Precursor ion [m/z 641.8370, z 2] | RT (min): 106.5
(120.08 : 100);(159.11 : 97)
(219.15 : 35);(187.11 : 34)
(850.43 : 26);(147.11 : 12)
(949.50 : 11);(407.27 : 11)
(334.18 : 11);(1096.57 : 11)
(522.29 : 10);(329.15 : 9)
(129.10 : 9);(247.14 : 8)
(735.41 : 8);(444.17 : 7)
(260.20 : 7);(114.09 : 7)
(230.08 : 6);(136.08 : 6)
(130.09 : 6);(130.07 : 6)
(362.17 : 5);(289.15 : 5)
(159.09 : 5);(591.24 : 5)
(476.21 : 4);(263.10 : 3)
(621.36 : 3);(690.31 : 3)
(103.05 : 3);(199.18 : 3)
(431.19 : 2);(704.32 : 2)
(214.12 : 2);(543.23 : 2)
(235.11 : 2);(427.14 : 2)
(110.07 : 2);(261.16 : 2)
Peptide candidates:
1. SVFVDNVDFLK (prob. 99%)
Chemical formula: C60H91N13O18 | Theoretical neutral mass: 1281.6605 Da | Error: -0.8 ppm | Cleavages seen: 9 of 10 | Protein's organism: Glycine max
Assignments: [(120.08, "immonium F"), (159.11, "a2"), (219.15, "internal VF-CO"), (187.11, "b2"), (850.43, "y7"), (147.11, "y1"), (949.50, "y8"), (407.27, "y3"), (334.18, "b3"), (1096.57, "y9"), (522.29, "y4"), (329.15, "internal VDN"), (129.10, "y1-H2O"), (247.14, "internal VF"), (735.41, "y6"), (444.17, "internal DNVD"), (260.20, "y2"), (230.08, "internal DN"), (130.09, "y1-NH3"), (362.17, "internal FVD"), (476.21, "internal FVDN"), (263.10, "internal DF"), (621.36, "y5"), (214.12, "internal NV"), (235.11, "internal DF-CO"), (261.16, "internal FL")]

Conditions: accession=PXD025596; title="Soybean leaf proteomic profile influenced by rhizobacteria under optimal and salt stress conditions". The sample was obtained from Glycine max. Sample details: material: leaf; setting: growth chamber, vermiculite; time: 28 days after planting. The digest was prepared with trypsin. Note that the instrument was Q Exactive HF.